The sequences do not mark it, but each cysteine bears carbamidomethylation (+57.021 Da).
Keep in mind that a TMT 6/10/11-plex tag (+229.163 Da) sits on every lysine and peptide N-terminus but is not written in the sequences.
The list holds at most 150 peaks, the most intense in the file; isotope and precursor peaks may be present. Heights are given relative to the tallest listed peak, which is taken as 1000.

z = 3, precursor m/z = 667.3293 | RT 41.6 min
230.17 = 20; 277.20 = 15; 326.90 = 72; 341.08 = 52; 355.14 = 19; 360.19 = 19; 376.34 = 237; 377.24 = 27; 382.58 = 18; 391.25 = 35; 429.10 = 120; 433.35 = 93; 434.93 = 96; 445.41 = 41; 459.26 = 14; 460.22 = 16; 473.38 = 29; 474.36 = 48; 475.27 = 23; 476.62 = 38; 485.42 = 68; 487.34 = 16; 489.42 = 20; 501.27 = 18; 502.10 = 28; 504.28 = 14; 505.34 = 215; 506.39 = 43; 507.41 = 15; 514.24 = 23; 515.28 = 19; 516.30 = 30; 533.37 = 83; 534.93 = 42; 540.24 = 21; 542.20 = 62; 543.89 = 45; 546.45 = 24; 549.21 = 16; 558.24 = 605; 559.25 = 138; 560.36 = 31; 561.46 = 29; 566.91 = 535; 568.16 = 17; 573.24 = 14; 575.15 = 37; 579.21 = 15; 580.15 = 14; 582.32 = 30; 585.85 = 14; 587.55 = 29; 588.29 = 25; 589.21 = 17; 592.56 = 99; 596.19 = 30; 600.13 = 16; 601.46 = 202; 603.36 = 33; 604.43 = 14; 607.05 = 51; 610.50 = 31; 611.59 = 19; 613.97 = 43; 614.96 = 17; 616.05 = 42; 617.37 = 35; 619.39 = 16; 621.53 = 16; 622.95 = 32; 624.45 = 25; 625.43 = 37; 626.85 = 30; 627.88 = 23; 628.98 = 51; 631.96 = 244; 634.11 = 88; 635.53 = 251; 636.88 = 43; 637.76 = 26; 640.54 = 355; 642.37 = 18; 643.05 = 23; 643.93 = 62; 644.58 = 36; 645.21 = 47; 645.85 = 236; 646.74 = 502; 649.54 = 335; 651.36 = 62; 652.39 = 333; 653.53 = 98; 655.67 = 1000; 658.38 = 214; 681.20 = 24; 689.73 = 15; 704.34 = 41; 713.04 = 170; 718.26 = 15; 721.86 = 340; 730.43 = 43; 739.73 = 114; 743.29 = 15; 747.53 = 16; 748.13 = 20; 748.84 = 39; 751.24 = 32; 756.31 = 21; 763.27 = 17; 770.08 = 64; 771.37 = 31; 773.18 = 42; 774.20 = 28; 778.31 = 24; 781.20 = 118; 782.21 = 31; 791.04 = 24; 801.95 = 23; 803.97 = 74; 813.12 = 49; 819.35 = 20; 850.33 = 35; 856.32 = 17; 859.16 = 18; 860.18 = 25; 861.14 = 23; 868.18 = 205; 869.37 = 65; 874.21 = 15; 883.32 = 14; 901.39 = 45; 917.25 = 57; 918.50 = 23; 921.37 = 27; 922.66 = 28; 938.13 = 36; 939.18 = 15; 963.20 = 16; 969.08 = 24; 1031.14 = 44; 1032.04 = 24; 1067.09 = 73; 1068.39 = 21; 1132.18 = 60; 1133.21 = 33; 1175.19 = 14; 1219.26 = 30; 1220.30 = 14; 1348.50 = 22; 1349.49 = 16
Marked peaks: 376.34 y1 +K, 505.34 y2 +E, 652.39 y3 +M[Oxidation], 781.20 y4 +E, 868.18 y5 +S, 434.93 y5^2+, 721.86 y10^2+, 445.41 b2 +NT, 558.24 b3 +L, 655.67 b4 +P, 566.91 b8^2+, 1348.50 b10 +SE, 533.37 y7-H2O^2+, 713.04 y10-H2O^2+, 601.46 b9-H2O^2+, 377.24 y1 13C, 506.39 y2 13C, 559.25 b3 13C, 653.53 y3 13C, 782.21 y4 13C, 869.37 y5 13C, 1349.49 b10 13C
Top hit: NTLPDM[Oxidation]NTSEM[Oxidation]EK 99%
PTMs: oxidation on M6 and oxidation on M11 | Precursor mass error: +0.8 ppm | Cleavages seen: 8 of 12 | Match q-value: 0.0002 | Residues whose order the peaks leave open: N1-T2, D5-T8

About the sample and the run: Species of origin: Homo sapiens. Experimental condition: run type: fraction series; material: hiPSC-derived pancreatic endocrine cells and adult pancreatic islets (mixed in TMT pool); extract: basic pH reversed-phase peptide fraction. Digestion of the proteins employed trypsin. The peptide ions were fragmented by CID; the mass spectrometer was Orbitrap Fusion. The fragment scans are low resolution (about ±0.5 m/z).